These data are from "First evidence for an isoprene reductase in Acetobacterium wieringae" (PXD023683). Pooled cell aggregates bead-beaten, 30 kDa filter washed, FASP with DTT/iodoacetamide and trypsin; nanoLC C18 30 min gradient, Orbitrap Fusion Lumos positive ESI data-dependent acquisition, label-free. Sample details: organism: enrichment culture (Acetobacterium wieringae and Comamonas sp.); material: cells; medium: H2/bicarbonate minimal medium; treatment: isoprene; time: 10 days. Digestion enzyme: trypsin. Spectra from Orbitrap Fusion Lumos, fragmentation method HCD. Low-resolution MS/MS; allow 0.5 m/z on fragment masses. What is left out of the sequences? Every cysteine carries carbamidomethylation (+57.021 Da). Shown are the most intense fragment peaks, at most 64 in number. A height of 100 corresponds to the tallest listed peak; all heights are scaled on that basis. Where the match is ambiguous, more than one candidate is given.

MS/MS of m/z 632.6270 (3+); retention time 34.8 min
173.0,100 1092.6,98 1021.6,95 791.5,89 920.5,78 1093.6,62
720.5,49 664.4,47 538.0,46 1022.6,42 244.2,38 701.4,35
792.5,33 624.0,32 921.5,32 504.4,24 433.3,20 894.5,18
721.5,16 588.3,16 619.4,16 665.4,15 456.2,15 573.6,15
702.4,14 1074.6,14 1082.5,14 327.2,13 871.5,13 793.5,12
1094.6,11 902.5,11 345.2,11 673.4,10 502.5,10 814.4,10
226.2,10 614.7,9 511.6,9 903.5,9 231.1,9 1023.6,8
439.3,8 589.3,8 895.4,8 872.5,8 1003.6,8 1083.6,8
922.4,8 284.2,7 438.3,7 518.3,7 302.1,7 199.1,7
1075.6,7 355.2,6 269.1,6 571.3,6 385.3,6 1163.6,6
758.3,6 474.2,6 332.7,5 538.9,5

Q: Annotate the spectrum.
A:
y3+ +YEK: 439.3
y4++ +Q: 284.2
y5+ +P: 664.4
y5++: 332.7
y7+ +TE: 894.5
y9+ +GM: 1082.5
b2+ +MH: 269.1
b5+ +DFG: 588.3
b6+ +I: 701.4
b8+ +IG: 871.5
y8-H2O++: 504.4
b13-H2O++: 720.5
a6+: 673.4
b7+ or y14++: 814.4
b5+ isotope: 589.3
b6+ isotope: 702.4
b8+ isotope: 872.5
y7+ isotope: 895.4
y9+ isotope: 1083.6

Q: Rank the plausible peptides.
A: MHDFGIIGMTEPQYEK
P(correct): 99%

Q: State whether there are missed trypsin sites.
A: Missed sites: 0.

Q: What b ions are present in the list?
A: b2, b5, b6 and b8.

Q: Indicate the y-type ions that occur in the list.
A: y3, y4, y5, y7 and y9.